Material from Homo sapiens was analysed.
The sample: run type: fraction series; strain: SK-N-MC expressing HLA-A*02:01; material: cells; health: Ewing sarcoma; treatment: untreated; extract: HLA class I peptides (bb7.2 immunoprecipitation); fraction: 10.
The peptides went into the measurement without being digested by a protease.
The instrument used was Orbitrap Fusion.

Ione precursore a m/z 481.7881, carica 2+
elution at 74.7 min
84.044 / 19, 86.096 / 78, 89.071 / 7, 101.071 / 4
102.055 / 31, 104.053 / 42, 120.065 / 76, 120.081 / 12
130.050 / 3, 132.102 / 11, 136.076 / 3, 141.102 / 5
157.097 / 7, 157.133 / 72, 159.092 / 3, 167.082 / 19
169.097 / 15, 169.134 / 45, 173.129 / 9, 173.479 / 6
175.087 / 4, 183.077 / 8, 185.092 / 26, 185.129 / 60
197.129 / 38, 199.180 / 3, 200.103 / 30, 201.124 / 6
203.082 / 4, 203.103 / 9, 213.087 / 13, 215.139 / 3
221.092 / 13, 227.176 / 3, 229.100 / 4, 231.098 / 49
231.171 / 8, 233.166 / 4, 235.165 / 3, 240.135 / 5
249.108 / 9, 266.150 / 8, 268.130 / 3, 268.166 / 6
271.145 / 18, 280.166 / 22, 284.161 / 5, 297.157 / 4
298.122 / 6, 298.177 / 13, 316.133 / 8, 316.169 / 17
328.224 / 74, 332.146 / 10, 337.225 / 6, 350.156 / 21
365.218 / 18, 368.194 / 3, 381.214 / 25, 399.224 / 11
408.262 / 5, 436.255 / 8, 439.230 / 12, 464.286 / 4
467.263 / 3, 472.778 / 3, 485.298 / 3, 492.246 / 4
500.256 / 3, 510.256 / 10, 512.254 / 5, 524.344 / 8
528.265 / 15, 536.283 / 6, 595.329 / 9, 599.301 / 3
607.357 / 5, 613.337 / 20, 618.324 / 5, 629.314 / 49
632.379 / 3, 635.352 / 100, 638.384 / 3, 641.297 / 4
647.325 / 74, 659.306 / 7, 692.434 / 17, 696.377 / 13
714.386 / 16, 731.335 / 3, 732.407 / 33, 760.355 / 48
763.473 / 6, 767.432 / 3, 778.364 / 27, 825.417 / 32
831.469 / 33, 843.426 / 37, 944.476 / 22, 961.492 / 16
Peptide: AQAPAPVPVL
Confidence in the match: 99%
Mods: none | Molecular formula: C45H75N11O12 | Theoretical neutral mass: 961.5597 Da | Precursor error: +2.1 ppm | Cleavages seen: 8 of 9 | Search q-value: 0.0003 | From protein: Transcription factor p65 (RELA, Q04206) | Location: 404-413 | Taxon: Homo sapiens | Stretches of unproven order: A1-Q2
Identified fragments:
84.044  Imm-Q-NH3
86.096  Imm-L/I
101.071  Imm-Q
132.102  y1
183.077  b2-NH3
200.103  b2
231.171  y2
240.135  int. APA
266.150  int. PAP
268.166  int. APV
297.157  int. QAP
328.224  y3
365.218  int. PAPV
368.194  b4
439.230  b5
472.778  precursor-H2O++
524.344  y5
536.283  b6
607.357  a7
618.324  b7-NH3
635.352  b7
692.434  y7
732.407  b8
763.473  y8
831.469  b9
Probable second peptide in the scan: ALMPSLTET, charge 2, m/z 481.75; its peaks: y1 120.065, b2 185.129, y2 249.108, b3 316.169, y3 350.156, b5 500.256, b6 613.337, y6 647.325, b7 714.386, y7 778.364, b8 843.426